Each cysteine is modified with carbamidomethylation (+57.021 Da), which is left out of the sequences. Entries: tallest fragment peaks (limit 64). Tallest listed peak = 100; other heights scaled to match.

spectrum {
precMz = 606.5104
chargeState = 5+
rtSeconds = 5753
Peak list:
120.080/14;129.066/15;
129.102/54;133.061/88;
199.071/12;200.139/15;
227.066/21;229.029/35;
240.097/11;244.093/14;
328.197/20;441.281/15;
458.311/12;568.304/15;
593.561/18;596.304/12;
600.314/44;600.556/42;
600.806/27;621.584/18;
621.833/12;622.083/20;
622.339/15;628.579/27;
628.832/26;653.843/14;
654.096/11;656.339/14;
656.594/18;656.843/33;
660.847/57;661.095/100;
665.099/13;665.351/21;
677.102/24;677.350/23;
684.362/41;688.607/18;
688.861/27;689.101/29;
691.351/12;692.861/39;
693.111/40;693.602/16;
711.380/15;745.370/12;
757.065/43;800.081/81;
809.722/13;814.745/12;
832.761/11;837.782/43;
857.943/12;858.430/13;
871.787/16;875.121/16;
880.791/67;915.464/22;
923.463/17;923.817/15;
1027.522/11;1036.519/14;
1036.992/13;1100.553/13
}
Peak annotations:
- 133.061: y1 +N
- 200.139: b2 +KA
- 328.197: b3 +Q
- 441.281: b4 +L
- 684.362: b6 +QD
- 665.351: b11++
- 711.380: b18+++
- 757.065: b19+++ +H
- 800.081: b20+++ +E
- 837.782: b21+++ +L
- 880.791: b22+++ +E
- 923.463: b23+++ +Q
- 244.093: y2-NH3
- 656.339: b11-H2O++
- 656.843: b11-NH3++
- 120.080: immonium F
Interpretation: KAQLQDLNDRFASFIERVHELEQQN
Confidence: confident
Lower-ranked matches: none found
Mods: none
Chemical formula: C131H206N40O43
Theoretical neutral mass: 3027.5162 Da
Precursor mass error: -0.2 ppm
Explained intensity: 34%
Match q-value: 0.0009
Protein match: Neurofilament light polypeptide (NEFL, P07196)
Protein positions: 91-115
Stretches of unproven order: K1-A2, Q5-D6, L7-F11, A12-V18

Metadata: The sample analysed here came from Homo sapiens. Sample conditions: material: frontal cortex; clinical group: Alzheimer's disease. The proteins underwent Lys-N digestion. Recorded with HCD fragmentation (instrument: Orbitrap Eclipse).